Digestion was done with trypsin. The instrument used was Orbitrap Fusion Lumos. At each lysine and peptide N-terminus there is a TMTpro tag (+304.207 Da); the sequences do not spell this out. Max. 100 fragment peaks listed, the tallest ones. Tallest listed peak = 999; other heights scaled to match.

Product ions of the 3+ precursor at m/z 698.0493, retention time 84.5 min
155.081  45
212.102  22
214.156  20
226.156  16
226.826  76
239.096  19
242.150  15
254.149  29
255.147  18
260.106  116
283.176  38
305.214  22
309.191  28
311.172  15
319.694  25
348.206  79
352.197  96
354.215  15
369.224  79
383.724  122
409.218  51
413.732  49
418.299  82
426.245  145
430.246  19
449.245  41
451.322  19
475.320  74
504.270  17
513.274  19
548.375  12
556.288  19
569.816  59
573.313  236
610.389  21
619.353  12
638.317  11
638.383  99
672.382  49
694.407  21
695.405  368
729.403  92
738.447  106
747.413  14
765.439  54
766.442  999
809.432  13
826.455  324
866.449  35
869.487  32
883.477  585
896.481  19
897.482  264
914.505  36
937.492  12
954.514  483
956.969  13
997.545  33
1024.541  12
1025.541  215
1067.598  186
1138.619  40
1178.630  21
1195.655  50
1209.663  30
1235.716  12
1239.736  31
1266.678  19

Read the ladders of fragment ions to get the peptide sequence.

With m/z 698.0493 and charge 3+, the precursor has a neutral mass of 2091.126 Da.

Series: y; read from: C-terminus; start: water plus a proton (19.018):
y(n) 369.224: +350.206 = residues left unassigned
y(n) 426.245: +57.021 = G
y(n) 573.313: +147.068 = F
y(n) 672.382: +99.069 = V
y(n) 729.403: +57.021 = G
y(n) 826.455: +97.052 = P
y(n) 883.477: +57.022 = G
y(n) 954.514: +71.037 = A
y(n) 1067.598: +113.084 = L/I
y(n) 1195.655: +128.057 = Q
From the final y ion to the whole peptide (MH+): 896.48 = residues left unassigned

Stepping through the b ions from the N-terminus, beginning from a proton (1.007):
b1 418.299: +417.292 = L/I with the terminal +304.21
b2 475.320: +57.021 = G
b3 638.383: +163.063 = Y
b4 695.405: +57.022 = G
b5 766.442: +71.037 = A
b6 897.482: +131.040 = M
b7 1025.541: +128.059 = Q
b8 1138.619: +113.078 = L/I
b9 1209.663: +71.044 = A
b10 1266.678: +57.015 = G

These singly charged ions give only part of the sequence: LGYGAMQLAGPGVFG<gap 350.206>. L stands for leucine or isoleucine, which have the same mass.

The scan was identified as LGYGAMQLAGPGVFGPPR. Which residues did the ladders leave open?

350.206 = PPR (calculated 350.207)
Its calculated mass is 2091.126 Da, and the precursor gives 2091.126.

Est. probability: 99%
Ion assignments: int(GP) 155.08; int(GPG) 212.10; int(QL-CO) 214.16; int(QL) 242.15; int(PGV) 254.15; y_2-NH3 255.15; int(MQ) 260.11; whole tag 305.21; int(GPGV) 311.17; y_3-NH3 352.20; y_3 369.22; y_4-NH3 409.22; y_8++ 413.73; b_1 418.30; y_4 426.25; b_2 475.32; y_5-NH3 556.29; y_5 573.31; a_3 610.39; b_3 638.38; y_6 672.38; b_4 695.41; y_7 729.40; a_5 738.45; b_5 766.44; y_8-NH3 809.43; y_8 826.46; y_9-NH3 866.45; a_6 869.49; y_9 883.48; b_6 897.48; y_10-NH3 937.49; y_10 954.51; a_7 997.55; b_7 1025.54; y_11 1067.60; b_8 1138.62; y_12-NH3 1178.63; y_12 1195.66; b_9 1209.66; b_10 1266.68